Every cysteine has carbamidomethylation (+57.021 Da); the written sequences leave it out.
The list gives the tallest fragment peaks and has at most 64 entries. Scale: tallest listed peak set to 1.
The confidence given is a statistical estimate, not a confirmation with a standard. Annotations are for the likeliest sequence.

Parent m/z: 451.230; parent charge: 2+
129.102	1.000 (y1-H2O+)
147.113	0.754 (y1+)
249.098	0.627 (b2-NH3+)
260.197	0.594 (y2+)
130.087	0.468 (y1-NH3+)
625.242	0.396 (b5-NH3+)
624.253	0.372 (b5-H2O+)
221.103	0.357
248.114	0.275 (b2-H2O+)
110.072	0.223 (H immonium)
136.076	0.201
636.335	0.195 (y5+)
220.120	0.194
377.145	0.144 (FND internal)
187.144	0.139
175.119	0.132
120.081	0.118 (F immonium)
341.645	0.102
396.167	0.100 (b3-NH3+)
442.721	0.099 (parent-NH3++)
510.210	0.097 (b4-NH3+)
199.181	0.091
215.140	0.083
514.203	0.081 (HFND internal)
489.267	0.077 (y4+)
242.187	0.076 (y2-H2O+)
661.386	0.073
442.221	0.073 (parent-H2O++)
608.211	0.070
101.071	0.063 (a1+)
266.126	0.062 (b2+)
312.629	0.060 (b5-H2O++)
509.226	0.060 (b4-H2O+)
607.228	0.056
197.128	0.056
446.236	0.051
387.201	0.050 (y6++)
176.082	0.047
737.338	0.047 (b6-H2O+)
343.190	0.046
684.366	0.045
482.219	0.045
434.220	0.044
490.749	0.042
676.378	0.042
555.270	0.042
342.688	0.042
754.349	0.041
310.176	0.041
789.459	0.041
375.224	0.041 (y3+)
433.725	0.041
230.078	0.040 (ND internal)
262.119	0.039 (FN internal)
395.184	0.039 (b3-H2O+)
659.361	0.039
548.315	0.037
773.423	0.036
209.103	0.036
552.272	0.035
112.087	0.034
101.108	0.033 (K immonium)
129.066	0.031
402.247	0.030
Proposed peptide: QHFNDLK
Confidence: 99%
PTMs: none
Formula: C40H60N12O12
Monoisotopic mass: 900.4454 Da
Matched intensity: 72%
Bonds covered: 6 of 6
Protein match: Cytokine receptor-like factor 3 (CRLF3, Q8IUI8)
Protein positions: 57-63
Organism: Homo sapiens
Stretches of unproven order: none

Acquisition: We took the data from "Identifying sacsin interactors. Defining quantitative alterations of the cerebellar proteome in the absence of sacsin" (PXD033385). The study's record names Homo sapiens and Mus musculus. Conditions of this sample: strain: SH-SY5Y; material: SH-SY5Y cells differentiated into neurons; genotype: SACS knockout; treatment: anti-sacsin immunoprecipitation; extract: sacsin immunoprecipitation eluate; method: Q Exactive HF. For digestion, trypsin was used. MS/MS fragmentation: HCD.